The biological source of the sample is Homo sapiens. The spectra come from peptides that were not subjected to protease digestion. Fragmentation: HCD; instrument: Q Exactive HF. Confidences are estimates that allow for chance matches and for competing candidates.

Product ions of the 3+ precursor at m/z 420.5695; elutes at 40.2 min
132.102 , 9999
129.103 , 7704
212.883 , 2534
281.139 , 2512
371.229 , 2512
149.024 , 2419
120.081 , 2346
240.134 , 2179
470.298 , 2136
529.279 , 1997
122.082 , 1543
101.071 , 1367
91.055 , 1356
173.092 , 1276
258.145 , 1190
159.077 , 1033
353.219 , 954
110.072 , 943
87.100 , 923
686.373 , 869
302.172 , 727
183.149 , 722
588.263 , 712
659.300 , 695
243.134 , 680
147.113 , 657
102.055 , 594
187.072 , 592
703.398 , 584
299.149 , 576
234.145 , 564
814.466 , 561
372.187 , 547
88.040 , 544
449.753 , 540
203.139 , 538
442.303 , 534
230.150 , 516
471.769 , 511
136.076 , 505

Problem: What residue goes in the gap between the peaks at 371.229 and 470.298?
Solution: The distance between the peaks is 99.069, which fits the residue mass of valine (V), 99.068.

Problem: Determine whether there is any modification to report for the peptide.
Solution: No, there is none to report.

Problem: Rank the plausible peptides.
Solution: KEIVTDKQDAL
Match confidence: 0.99

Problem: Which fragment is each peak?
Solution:
132.102	y1
203.139	y2
258.145	b2
371.229	b3
470.298	b4
686.373	b6
814.466	b7
471.769	b8++
529.279	b9++
240.134	b2-H2O
353.219	b3-H2O
230.150	a2
442.303	a4
159.077	int. DA-CO
187.072	int. DA
243.134	int. EI
372.187	int. DKQ
88.040	imm D
101.071	imm Q
102.055	imm E

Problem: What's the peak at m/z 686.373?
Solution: The ion b6 gives the peak at m/z 686.373; it corresponds to the first 6 residues (KEIVTD), charge 1+.

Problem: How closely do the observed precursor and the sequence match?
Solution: With a calculated m/z of 420.5662, the error comes to +7.8 ppm.